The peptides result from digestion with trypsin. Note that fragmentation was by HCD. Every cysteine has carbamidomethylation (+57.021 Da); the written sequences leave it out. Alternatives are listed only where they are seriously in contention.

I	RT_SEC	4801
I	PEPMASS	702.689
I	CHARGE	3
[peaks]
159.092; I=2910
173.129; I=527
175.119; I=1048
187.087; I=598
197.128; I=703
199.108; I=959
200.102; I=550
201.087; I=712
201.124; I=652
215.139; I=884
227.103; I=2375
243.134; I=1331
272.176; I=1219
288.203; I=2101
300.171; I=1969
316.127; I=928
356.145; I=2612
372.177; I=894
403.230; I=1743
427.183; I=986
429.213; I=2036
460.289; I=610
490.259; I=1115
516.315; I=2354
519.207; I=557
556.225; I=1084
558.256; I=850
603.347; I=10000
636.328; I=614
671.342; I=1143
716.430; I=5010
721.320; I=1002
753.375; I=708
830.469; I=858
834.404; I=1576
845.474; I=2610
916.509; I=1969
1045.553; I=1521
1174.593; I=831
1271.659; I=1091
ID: IWELEYPEEAEISLDRL picked at isotope +1
ID confidence: 90%
Other contenders: none close
Theoretical neutral mass: 2104.0365 Da; Backbone bonds with an ion: 13 of 16; Order taken from the database: I1-W2, L4-E5, R16-L17
Fragment ions:
imm(W)	159.09
int. IS-CO	173.13
int. PE-CO	199.11
int. EA	201.09
int. IS	201.12
int. EL-CO	215.14
int. PE	227.10
int. EL	243.13
a2	272.18
y2	288.20
b2	300.17
int. WE	316.13
int. PEE	356.15
int. ELE	372.18
y3	403.23
int. PEEA	427.18
b3	429.21
y4	516.32
int. EYPE	519.21
int. PEEAE	556.23
int. WELE	558.26
y5	603.35
y11++	636.33
b5	671.34
y6	716.43
b6	834.40
y7	845.47
y8	916.51
y9	1045.55
y10	1174.59
y11	1271.66